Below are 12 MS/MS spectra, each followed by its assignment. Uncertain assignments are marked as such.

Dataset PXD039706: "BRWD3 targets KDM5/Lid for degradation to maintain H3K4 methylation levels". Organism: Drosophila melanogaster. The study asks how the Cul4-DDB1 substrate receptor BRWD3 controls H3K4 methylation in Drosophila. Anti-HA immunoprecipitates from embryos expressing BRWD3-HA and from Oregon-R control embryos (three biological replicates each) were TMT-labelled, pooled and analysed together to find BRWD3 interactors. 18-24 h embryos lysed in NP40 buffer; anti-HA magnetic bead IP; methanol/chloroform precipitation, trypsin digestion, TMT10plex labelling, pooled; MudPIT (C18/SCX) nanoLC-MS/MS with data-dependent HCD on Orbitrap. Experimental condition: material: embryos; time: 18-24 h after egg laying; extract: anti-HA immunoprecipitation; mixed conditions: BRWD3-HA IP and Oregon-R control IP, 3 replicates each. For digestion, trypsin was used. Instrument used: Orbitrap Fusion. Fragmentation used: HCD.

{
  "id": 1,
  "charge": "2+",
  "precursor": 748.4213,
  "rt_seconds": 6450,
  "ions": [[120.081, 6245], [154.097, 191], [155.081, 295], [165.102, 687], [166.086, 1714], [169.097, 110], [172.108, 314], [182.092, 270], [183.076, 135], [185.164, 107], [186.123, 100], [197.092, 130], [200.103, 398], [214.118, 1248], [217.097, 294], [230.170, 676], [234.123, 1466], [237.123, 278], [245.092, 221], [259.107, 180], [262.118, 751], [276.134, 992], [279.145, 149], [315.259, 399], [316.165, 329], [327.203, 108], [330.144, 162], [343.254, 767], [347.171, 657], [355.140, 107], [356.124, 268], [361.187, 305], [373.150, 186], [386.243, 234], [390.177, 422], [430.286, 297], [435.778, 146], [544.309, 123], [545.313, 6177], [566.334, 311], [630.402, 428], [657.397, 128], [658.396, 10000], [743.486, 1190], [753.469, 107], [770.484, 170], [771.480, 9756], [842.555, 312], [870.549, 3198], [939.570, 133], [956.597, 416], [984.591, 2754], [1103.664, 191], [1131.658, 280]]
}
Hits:
1. (tmt)-ISDLIVNFQAF - 0.99
Bonds covered: 10 of 10; Observed mass: 1494.828 Da
Peak labels: y1 +F at 166.086, y2 +A at 237.123, b1 +(tmt)-I at 343.254, b2 +S at 430.286, b3 +D at 545.313, b4 +L at 658.396, b5 +I at 771.480, b6 +V at 870.549, b7 +N at 984.591, b8 +F at 1131.658, y3-H2O at 347.171, b5-H2O at 753.469, a1 at 315.259, a4 at 630.402, a5 at 743.486, a6 at 842.555, a7 at 956.597, a8 at 1103.664, internal QA-CO at 172.108, internal VN-CO at 186.123, internal QA at 200.103, internal VN at 214.118, internal NF-CO at 234.123, internal NF at 262.118, internal FQ at 276.134, internal IVN at 327.203, internal VNF at 361.187, internal NFQ at 390.177, imm(F) at 120.081, intact tag at 230.170

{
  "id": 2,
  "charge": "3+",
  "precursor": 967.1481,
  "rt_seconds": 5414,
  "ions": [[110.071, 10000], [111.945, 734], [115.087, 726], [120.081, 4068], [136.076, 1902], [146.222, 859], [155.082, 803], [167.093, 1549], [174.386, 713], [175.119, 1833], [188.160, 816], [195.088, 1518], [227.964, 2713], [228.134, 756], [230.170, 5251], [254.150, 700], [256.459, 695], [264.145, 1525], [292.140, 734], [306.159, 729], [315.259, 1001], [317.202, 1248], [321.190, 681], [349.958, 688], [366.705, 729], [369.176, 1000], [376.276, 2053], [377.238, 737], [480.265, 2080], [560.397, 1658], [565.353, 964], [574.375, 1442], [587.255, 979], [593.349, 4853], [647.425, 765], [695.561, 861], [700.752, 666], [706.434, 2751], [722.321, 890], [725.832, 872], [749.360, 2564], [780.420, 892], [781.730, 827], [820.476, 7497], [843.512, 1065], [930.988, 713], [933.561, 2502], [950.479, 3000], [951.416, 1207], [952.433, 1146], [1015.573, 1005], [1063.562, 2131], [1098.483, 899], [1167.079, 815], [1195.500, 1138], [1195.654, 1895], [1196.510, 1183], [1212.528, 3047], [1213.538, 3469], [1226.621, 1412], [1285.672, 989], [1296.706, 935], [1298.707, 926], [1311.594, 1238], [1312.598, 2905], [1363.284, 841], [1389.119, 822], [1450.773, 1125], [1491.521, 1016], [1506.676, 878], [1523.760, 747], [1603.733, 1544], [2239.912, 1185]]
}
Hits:
1. (tmt)-SYLLNIFDTPGHVNFSDEATAAMR at M+1 - 0.99
Bonds covered: 16 of 23; Observed mass: 2898.422 Da (M+1 peak)
Peak labels: y1 +R at 175.119, y2 +M at 306.159, y7 at 749.360, y9 +SD at 951.416, y10 +F at 1098.483, y11 +N at 1212.528, y12 +V at 1311.594, b1 +(tmt)-S at 317.202, b2 +Y at 480.265, b3 +L at 593.349, b4 +L at 706.434, b5 +N at 820.476, b6 +I at 933.561, b8 +FD at 1195.654, b9 +T at 1296.706, b11 +PG at 1450.773, y11-NH3 at 1195.500, a3 at 565.353, internal PG at 155.082, internal GH-CO at 167.093, internal GH at 195.088, internal LN at 228.134, internal PGH at 292.140, imm(H) at 110.071, imm(F) at 120.081, imm(Y) at 136.076, intact tag at 230.170, y11-NH3+i at 1196.510, y11+i at 1213.538, y12+i at 1312.598

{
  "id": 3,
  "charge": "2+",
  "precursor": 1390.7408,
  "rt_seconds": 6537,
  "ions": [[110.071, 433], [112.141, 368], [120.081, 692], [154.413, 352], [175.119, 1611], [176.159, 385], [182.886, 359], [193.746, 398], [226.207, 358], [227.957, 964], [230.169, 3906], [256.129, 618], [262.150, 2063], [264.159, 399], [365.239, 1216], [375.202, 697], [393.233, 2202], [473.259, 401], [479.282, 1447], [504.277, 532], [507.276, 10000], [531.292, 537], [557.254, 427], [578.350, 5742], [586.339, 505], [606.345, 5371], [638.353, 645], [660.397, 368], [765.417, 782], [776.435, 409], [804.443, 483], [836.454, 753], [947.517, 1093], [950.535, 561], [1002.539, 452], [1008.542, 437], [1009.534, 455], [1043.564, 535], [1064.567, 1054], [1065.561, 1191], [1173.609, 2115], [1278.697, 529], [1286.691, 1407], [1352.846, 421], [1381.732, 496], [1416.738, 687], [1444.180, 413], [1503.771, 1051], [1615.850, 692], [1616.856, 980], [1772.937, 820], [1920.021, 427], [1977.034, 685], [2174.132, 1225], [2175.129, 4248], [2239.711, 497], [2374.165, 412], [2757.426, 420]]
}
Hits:
1. (tmt)-YNVPTGFGVLSEIPEATSAILESR at M+1 - 0.99
Bonds covered: 13 of 23; Observed mass: 2779.467 Da (M+1 peak)
Peak labels: y1 +R at 175.119, y2 +S at 262.150, y4 +LE at 504.277, y9 at 947.517, y11 +PE at 1173.609, y12 +I at 1286.691, y15 +LSE at 1615.850, y21 at 2174.132, b1 +(tmt)-Y at 393.233, b2 +N at 507.276, b3 +V at 606.345, b5 +PT at 804.443, b7 +GF at 1008.542, b8 +G at 1065.561, a1 at 365.239, a2 at 479.282, a3 at 578.350, precursor-NH3^2 at 1381.732, internal PTG at 256.129, internal PEATSA at 557.254, imm(F) at 120.081, intact tag at 230.169, y15+i at 1616.856, y21+i at 2175.129

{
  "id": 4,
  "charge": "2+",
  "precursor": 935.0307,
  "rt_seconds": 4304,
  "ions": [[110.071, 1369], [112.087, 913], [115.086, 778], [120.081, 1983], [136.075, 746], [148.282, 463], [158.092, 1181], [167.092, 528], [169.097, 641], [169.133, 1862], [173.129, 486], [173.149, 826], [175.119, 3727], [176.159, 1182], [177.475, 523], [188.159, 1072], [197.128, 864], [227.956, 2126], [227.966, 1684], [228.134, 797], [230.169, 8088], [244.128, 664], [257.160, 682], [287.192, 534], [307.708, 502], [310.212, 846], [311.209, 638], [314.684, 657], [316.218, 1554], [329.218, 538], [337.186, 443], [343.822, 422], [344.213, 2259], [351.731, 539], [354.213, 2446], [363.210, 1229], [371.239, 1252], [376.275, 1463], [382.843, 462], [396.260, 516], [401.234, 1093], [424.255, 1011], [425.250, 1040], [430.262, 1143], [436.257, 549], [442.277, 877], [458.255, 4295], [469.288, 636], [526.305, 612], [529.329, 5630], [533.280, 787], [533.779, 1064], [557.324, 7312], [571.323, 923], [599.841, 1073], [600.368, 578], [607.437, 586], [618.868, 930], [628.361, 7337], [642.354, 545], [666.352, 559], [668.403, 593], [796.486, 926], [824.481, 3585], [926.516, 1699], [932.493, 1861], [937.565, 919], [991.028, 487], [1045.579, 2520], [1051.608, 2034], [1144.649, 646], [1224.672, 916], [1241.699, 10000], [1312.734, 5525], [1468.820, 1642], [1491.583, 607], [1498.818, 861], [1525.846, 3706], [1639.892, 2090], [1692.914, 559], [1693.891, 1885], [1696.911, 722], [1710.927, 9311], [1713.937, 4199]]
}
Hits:
1. (tmt)-NGGVAPVLNFASAAPVR - 0.99
Bonds covered: 12 of 16; Observed mass: 1868.047 Da
Peak labels: y1 +R at 175.119, y3 +PV at 371.239, y4 +A at 442.277, y9 at 932.493, y10 +L at 1045.579, y11 +V at 1144.649, y12 +P at 1241.699, y13 +A at 1312.734, y15 +GV at 1468.820, y16 +G at 1525.846, b1 +(tmt)-N at 344.213, b2 +G at 401.234, b3 +G at 458.255, b4 +V at 557.324, b5 +A at 628.361, b7 +PV at 824.481, b8 +L at 937.565, b9 +N at 1051.608, b14 at 1498.818, y1-NH3 at 158.092, y2-NH3 at 257.160, y3-NH3 at 354.213, y4-NH3 at 425.250, y12-NH3 at 1224.672, a1 at 316.218, a3 at 430.262, a4 at 529.329, a5 at 600.368, a7 at 796.486, precursor-NH3^2 at 926.516, internal AP at 169.097, internal PV-CO at 169.133, internal PV at 197.128, internal LN at 228.134, internal PVL at 310.212, internal PVLN at 424.255, internal PVLNF at 571.323, imm(R-NH3) at 112.087, imm(F) at 120.081, intact tag at 230.169

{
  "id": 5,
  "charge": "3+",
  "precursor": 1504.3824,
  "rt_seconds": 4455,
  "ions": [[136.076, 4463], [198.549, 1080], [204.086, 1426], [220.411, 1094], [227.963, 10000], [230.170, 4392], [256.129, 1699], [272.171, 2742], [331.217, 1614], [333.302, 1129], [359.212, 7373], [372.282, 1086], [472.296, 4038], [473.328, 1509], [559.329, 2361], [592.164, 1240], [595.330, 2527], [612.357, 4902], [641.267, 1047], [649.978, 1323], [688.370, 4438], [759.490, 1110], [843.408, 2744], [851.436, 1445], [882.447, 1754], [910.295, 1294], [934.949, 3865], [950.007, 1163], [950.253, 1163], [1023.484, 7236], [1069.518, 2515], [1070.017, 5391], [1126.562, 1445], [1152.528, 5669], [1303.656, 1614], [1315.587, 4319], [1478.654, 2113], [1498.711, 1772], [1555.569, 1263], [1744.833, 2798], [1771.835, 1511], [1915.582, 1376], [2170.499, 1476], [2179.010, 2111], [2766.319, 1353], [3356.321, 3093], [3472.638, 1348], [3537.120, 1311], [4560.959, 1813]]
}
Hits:
1. (tmt)-EISEYGDEYYQNQGPSAVLPTAPSPYQSYFASEPSRPR at M+1 - 0.65
2. (tmt)-EISEYGDEYYQN(deam)QGPSAVLPTAPSPYQSYFASEPSRPR - 0.10
3. none of these - 0.25
Observed mass: 4510.125 Da (M+1 peak)
Peak labels for the first candidate: y2 +PR at 272.171, y5 +PSR at 612.357, y15 at 1771.835, y16^2 +P at 934.949, y19^2 +PTA at 1069.518, b1 +(tmt)-E at 359.212, b2 +I at 472.296, b3 +S at 559.329, b4 +E at 688.370, b5 +Y at 851.436, b7 +GD at 1023.484, b8 +E at 1152.528, b9 +Y at 1315.587, b10 +Y at 1478.654, y5-NH3 at 595.330, y8-NH3 at 882.447, a1 at 331.217, internal PSA at 256.129, imm(Y) at 136.076, intact tag at 230.170, y19^2+i at 1070.017

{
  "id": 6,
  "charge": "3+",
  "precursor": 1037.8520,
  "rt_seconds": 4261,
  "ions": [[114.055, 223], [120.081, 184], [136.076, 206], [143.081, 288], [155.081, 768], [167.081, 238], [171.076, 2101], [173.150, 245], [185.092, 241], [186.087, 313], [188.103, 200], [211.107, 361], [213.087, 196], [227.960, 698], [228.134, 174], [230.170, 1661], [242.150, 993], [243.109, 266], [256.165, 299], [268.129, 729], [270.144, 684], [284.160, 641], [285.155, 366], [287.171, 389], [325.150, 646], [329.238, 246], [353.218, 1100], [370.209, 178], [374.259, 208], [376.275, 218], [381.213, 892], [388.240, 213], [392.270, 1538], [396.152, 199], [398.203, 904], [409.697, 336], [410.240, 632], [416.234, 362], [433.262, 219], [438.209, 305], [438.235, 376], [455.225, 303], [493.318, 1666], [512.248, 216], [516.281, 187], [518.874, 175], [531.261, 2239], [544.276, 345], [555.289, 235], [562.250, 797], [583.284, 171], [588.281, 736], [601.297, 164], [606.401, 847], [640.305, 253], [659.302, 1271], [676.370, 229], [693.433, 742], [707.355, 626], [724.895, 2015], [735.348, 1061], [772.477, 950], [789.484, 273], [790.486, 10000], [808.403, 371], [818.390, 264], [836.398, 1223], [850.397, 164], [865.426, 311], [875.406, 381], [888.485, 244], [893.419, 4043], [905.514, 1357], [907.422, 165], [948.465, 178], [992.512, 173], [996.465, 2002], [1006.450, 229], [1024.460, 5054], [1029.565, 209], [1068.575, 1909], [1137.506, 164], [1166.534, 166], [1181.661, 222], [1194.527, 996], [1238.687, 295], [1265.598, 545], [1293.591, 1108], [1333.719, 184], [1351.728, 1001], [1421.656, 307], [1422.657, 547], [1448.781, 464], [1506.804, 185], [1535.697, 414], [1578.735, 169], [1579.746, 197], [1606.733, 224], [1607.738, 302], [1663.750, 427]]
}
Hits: no confident match
Observed mass: 3110.534 Da

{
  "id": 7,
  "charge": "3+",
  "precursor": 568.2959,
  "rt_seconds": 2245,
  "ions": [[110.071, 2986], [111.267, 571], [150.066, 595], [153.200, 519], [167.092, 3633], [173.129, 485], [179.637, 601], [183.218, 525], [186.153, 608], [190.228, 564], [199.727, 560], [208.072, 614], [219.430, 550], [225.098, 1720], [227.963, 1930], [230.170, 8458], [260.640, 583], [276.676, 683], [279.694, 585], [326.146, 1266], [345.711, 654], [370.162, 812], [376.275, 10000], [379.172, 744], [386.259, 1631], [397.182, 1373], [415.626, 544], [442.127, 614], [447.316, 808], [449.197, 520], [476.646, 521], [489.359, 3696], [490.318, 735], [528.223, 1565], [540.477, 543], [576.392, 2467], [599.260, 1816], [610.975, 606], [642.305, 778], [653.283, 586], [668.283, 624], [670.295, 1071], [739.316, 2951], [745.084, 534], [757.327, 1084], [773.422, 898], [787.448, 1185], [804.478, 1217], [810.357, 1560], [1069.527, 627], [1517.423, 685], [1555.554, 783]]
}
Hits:
1. SHTAMAASAAGGNSIK(tmt) - 0.99
Bonds covered: 11 of 15; Observed mass: 1701.866 Da
Peak labels: y1 +K(tmt) at 376.275, y2 +I at 489.359, y3 +S at 576.392, y6 +GGN at 804.478, b2 +SH at 225.098, b3 +T at 326.146, b4 +A at 397.182, b5 +M at 528.223, b6 +A at 599.260, b7 +A at 670.295, b8 +S at 757.327, b8^2 at 379.172, y3-H2O^2 at 279.694, y6-NH3 at 787.448, b8-H2O at 739.316, b8-H2O^2 at 370.162, b9-H2O at 810.357, a7 at 642.305, imm(H) at 110.071, intact tag at 230.170

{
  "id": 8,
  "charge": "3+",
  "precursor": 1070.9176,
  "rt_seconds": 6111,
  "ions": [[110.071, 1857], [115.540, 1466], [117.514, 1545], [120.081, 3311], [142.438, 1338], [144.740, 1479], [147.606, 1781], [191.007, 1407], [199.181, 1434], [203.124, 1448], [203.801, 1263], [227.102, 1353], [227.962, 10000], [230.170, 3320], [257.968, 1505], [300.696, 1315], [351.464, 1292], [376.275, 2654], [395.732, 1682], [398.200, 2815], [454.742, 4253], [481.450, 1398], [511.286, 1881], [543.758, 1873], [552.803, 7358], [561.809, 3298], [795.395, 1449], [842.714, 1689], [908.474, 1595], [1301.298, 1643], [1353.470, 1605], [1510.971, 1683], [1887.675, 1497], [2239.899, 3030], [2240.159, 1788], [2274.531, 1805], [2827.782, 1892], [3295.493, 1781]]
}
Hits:
1. (tmt)-NGAHDALITLLEETLSAESPNESVLK(tmt) at M+1 - 0.60
2. none of these - 0.40
Observed mass: 3209.731 Da (M+1 peak)
Peak labels: y1 +K(tmt) at 376.275, b6 at 795.395, b6^2 at 398.200, b7 +L at 908.474, b7^2 at 454.742, b8^2 +I at 511.286, b9^2 +T at 561.809, b9-H2O^2 at 552.803, imm(H) at 110.071, intact tag at 230.170

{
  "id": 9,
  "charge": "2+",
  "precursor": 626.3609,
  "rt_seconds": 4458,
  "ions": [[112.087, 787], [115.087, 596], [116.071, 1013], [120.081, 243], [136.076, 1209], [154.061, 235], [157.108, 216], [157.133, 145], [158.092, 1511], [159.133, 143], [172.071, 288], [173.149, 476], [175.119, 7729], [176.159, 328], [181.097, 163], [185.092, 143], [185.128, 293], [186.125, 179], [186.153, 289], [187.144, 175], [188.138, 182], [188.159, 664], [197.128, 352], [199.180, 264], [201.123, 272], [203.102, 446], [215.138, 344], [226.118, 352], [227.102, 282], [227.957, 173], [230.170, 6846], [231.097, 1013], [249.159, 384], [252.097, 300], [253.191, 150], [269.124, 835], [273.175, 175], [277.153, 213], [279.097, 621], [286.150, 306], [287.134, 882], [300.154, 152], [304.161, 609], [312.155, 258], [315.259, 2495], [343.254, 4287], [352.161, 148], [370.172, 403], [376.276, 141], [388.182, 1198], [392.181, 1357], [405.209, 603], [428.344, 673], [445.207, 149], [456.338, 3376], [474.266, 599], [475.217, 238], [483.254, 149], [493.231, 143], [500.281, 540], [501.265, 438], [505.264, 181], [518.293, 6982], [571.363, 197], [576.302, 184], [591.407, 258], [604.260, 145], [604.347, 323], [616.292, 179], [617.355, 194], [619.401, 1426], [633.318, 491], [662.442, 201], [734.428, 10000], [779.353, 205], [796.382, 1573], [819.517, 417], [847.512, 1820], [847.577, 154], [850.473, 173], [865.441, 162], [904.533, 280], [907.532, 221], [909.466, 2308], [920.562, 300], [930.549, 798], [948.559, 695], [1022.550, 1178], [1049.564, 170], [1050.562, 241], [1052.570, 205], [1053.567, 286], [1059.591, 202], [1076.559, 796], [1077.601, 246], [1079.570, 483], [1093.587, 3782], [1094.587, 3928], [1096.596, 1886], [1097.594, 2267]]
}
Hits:
1. (tmt)-LIYDLTER - 0.99
Bonds covered: 7 of 7; Observed mass: 1250.707 Da
Peak labels: y1 +R at 175.119, y2 +E at 304.161, y3 +T at 405.209, y4 +L at 518.293, y5 +D at 633.318, y6 +Y at 796.382, y7 +I at 909.466, b1 +(tmt)-L at 343.254, b2 +I at 456.338, b3 +Y at 619.401, b4 +D at 734.428, b5 +L at 847.512, b6 +T at 948.559, b7 +E at 1077.601, y1-H2O at 157.108, y1-NH3 at 158.092, y2-H2O at 286.150, y2-NH3 at 287.134, y3-NH3 at 388.182, y4-H2O at 500.281, y4-NH3 at 501.265, y5-NH3 at 616.292, y6-NH3 at 779.353, b6-H2O at 930.549, b7-H2O at 1059.591, a1 at 315.259, a2 at 428.344, a3 at 591.407, a5 at 819.517, a6 at 920.562, precursor-H2O^2 at 617.355, internal LT-CO at 187.144, internal LT-H2O at 197.128, internal TE-CO at 203.102, internal LT at 215.138, internal TE at 231.097, internal IY-CO at 249.159, internal IY at 277.153, internal YD at 279.097, internal IYD at 392.181, internal YDLT at 493.231, internal IYDL at 505.264, imm(R-NH3) at 112.087, imm(Y) at 136.076, intact tag at 230.170

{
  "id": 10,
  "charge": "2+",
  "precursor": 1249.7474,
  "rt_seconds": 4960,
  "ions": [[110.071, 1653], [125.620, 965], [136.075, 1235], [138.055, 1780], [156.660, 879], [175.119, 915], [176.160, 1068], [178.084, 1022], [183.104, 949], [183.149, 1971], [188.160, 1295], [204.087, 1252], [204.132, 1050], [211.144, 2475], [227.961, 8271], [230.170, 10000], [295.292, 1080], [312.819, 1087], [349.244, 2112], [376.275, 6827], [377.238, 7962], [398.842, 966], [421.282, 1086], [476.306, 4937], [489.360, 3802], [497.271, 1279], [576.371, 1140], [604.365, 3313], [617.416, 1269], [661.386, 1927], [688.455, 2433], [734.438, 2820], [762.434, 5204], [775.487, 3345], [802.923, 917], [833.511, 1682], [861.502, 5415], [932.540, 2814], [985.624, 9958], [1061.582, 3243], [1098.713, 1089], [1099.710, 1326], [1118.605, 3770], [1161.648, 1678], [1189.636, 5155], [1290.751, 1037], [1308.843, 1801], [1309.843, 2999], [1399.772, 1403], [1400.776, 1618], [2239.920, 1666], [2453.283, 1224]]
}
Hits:
1. (tmt)-FVQGTVAEGAPIIPISAQLK(tmt) at M+1 - 0.99
Bonds covered: 17 of 19; Observed mass: 2497.480 Da (M+1 peak)
Peak labels: y1 +K(tmt) at 376.275, y2 +L at 489.360, y3 +Q at 617.416, y4 +A at 688.455, y5 +S at 775.487, y7 +PI at 985.624, y8 +I at 1098.713, y10 +PI at 1308.843, b1 +(tmt)-F at 377.238, b2 +V at 476.306, b3 +Q at 604.365, b4 +G at 661.386, b5 +T at 762.434, b6 +V at 861.502, b7 +A at 932.540, b8 +E at 1061.582, b9 +G at 1118.605, b10 +A at 1189.636, b12 +PI at 1399.772, a1 at 349.244, a3 at 576.371, a5 at 734.438, a6 at 833.511, a10 at 1161.648, internal PI-CO at 183.149, internal PI at 211.144, internal PIIP at 421.282, internal PISAQ at 497.271, intact tag at 230.170, y8+i at 1099.710, y10+i at 1309.843, b12+i at 1400.776

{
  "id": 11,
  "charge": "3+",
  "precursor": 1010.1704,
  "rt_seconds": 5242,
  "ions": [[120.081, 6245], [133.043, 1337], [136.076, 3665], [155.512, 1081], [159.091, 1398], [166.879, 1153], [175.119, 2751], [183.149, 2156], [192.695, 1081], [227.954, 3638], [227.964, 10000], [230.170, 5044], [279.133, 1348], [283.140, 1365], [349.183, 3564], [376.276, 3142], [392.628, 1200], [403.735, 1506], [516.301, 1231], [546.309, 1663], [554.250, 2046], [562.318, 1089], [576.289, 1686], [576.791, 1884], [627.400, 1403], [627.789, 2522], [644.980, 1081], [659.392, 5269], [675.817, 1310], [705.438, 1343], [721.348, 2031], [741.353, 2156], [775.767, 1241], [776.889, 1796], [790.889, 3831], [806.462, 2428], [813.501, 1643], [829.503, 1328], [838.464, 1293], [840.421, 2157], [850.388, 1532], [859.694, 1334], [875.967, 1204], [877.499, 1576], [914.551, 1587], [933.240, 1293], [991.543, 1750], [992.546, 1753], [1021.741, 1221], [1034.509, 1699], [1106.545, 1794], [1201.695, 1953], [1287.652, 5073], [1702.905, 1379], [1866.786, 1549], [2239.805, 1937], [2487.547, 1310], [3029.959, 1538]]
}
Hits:
1. (tmt)-TSGALFANC(cam)PIDTYPGVAIEAVSDSSR at M+1 - 0.90
Bonds covered: 11 of 26; Observed mass: 3027.489 Da (M+1 peak)
Peak labels: y1 +R at 175.119, y3 +SS at 349.183, y7 at 721.348, y8 +E at 850.388, y10 +AI at 1034.509, y13 +PGV at 1287.652, b4 at 546.309, b5 +L at 659.392, b6 +F at 806.462, b7 +A at 877.499, b8 +N at 991.543, imm(F) at 120.081, imm(C(cam)) at 133.043, imm(Y) at 136.076, intact tag at 230.170, b8+i at 992.546

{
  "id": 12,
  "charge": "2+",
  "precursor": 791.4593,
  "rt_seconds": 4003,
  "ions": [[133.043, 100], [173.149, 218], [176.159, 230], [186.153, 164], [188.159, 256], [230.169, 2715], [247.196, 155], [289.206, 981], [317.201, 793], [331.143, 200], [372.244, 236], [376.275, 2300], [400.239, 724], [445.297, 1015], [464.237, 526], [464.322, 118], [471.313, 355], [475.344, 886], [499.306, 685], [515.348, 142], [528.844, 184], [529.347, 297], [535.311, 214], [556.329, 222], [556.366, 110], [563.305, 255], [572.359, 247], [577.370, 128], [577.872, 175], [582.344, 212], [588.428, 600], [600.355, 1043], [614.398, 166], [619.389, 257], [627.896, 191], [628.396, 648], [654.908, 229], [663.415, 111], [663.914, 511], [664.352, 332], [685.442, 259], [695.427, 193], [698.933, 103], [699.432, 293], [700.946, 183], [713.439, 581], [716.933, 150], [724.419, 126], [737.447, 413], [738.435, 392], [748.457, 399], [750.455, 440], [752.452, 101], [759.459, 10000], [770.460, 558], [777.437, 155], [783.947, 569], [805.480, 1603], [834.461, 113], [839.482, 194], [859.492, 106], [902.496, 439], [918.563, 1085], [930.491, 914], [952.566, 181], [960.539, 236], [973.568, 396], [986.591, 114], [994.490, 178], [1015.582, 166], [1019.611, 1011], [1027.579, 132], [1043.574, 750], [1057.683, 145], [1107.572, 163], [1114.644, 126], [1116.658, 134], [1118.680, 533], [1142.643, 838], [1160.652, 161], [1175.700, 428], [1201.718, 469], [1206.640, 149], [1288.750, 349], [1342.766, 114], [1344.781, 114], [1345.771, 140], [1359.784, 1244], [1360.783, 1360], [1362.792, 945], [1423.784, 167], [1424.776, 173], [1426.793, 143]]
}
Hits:
1. (tmt)-SM(ox)VTLGC(cam)LVK(tmt) - 0.99
Bonds covered: 9 of 9; Observed mass: 1580.904 Da
Peak labels: y1 +K(tmt) at 376.275, y2 +V at 475.344, y3 +L at 588.428, y4 +C(cam) at 748.457, y5 +G at 805.480, y6 +L at 918.563, y7 +T at 1019.611, y8 +V at 1118.680, b1 +(tmt)-S at 317.201, b2 +M(ox) at 464.237, b3 +V at 563.305, b4 +T at 664.352, b5 +L at 777.437, b6 +G at 834.461, b7 +C(cam) at 994.490, b8 +L at 1107.572, b9 +V at 1206.640, y9-CH4SO at 1201.718, b2-CH4SO at 400.239, b3-CH4SO at 499.306, b4-CH4SO at 600.355, b5-CH4SO at 713.439, b6-CH4SO at 770.460, b7-CH4SO at 930.491, b8-CH4SO at 1043.574, b9-CH4SO at 1142.643, a1 at 289.206, a3 at 535.311, precursor-CH4SO^2 at 759.459, internal LGC(cam) at 331.143, imm(C(cam)) at 133.043, intact tag at 230.169